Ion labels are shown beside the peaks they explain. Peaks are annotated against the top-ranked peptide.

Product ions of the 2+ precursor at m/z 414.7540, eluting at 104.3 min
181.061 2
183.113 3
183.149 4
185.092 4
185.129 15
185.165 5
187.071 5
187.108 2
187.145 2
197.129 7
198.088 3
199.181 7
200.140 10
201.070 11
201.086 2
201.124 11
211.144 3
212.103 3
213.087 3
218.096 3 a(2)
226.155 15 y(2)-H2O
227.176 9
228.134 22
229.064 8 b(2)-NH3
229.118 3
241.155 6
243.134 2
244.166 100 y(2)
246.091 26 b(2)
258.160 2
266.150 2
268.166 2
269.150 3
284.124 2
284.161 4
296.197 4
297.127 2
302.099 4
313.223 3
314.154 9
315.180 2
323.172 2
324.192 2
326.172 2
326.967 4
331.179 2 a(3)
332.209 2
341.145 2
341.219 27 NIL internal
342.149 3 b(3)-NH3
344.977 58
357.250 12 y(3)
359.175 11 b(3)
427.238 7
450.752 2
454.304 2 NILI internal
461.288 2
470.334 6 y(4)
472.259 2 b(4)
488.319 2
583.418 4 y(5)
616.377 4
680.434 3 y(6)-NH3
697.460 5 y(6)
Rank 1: MNILIPK
Confidence: 99%
Monoisotopic mass: 827.4939 Da
Precursor error: -0.5 ppm
Bond coverage: 5 of 6
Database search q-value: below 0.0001
Protein match: Muramoyltetrapeptide carboxypeptidase, putative (CT2236, Q8KAC7)
Position in protein: 1-7
Taxon: Chlorobaculum tepidum
Measured neutral mass: 827.493 Da
Residues the ladder does not order: P6-K7

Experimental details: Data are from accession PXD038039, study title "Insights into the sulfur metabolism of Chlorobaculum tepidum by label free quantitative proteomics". The analysed material came from Chlorobaculum tepidum TLS. Conditions of this sample: material: whole cell lysate; time: 40 hours post incubation. The proteins were cleaved with trypsin. MS2 fragmentation method: HCD.